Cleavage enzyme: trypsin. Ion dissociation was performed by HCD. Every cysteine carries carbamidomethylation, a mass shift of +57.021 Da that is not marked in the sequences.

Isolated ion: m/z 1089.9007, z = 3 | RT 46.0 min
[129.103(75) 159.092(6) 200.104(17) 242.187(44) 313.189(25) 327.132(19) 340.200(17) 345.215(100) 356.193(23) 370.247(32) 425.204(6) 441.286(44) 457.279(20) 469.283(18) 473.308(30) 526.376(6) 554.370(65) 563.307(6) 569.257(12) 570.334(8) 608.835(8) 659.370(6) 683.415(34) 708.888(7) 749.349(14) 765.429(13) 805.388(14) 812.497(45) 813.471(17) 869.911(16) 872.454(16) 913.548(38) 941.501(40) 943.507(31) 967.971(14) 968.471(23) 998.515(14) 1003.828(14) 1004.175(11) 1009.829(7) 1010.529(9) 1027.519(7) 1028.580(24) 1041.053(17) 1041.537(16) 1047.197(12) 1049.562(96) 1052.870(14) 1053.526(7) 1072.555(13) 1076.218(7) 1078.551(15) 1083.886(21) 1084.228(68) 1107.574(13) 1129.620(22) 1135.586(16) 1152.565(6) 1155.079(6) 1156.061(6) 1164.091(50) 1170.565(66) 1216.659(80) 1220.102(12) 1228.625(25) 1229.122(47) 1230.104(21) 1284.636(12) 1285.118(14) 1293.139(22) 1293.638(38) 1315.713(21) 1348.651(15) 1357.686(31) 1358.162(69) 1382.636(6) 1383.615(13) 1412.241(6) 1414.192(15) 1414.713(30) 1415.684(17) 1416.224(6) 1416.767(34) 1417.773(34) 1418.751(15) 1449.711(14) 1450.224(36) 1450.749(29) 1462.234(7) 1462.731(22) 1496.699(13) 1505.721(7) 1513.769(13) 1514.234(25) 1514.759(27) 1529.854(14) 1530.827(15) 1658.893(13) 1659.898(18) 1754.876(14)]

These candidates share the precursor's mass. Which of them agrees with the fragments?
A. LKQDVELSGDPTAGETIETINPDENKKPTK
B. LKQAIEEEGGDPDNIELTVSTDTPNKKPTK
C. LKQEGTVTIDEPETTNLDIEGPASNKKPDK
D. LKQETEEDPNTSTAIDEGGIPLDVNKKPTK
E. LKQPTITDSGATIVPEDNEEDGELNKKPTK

Answer: B
Matches (b and y ions) = 9 for A, 37 for B, 5 for C, 8 for D and 11 for E.

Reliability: confident, 99%
Ions assigned:
mz,ion
129.10,y1-H2O
200.10,QA internal
242.19,b2
313.19,QAI internal
327.13,PDN internal
340.20,PNK internal
345.22,y3
370.25,b3
441.29,b4
457.28,y8^2
473.31,y4
526.38,a5
554.37,b5
569.26,PDNIE internal
608.84,y11^2
683.42,b6
708.89,y13^2
765.43,y14^2
805.39,b15^2
812.50,y7
869.91,b16^2
913.55,y8
941.50,b8
943.51,y17^2
967.97,b18-H2O^2
968.47,b18-NH3^2
998.52,b9
1028.58,y9
1041.05,y19-NH3^2
1049.56,y19^2
1083.89,precursor-H2O^3
1084.23,precursor-NH3^3
1129.62,y10
1135.59,y21^2
1152.57,b11-H2O
1155.08,y22-H2O^2
1164.09,y22^2
1170.57,b11
1216.66,y11
1220.10,y23-NH3^2
1228.63,y23^2
1229.12,y23^2+i
1284.64,y24-NH3^2
1293.14,y24^2
1293.64,y24^2+i
1315.71,y12
1348.65,y25-H2O^2
1382.64,b13
1414.19,y26^2
1416.77,y13
1417.77,y13+i
1449.71,y27^2
1450.22,y27^2+i
1462.23,b27^2
1462.73,b27^2+i
1496.70,b14
1513.77,y28^2
1529.85,y14
1658.89,y15
1659.90,y15+i